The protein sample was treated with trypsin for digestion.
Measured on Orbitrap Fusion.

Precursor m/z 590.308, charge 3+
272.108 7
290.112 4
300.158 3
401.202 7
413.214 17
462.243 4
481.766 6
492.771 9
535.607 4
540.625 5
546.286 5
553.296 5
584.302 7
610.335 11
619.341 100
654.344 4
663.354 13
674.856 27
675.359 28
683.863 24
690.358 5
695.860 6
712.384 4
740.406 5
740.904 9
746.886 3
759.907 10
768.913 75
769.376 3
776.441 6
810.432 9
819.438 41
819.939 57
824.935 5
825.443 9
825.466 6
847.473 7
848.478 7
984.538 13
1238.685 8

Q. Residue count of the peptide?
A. 16 amino acid residues.

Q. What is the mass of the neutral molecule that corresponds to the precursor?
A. Multiplying (m/z − 1.00728) by 3 gives a neutral mass of 1767.902 Da.

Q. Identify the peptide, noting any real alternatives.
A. MTGLEPGVHAIHIHEK
Match confidence: 99%
Runners-up: none found

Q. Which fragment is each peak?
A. b3-H2O = 272.11, b3 = 290.11, int TGLE = 401.20, y3 = 413.21, int PGVHA = 462.24, y8++ = 492.77, prec-H2O+++ = 584.30, y11-H2O++ = 610.34, y11++ = 619.34, y5 = 663.35, y12-H2O++ = 674.86, y12-H2O++ isotope = 675.36, y12++ = 683.86, y13++ = 740.41, y13++ isotope = 740.90, y14-H2O++ = 759.91, y14++ = 768.91, y6 = 776.44, y15-H2O++ = 810.43, y15++ = 819.44, y15++ isotope = 819.94, y7 = 847.47, y7 isotope = 848.48, y8 = 984.54

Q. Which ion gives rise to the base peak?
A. Peak m/z 619.341 -> y11++: the last 11 residues (PGVHAIHIHEK), charge 2+.

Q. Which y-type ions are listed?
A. y3, y5, y6, y7, y8, y11, y12, y13, y14 and y15.

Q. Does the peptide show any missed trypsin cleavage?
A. No missed sites.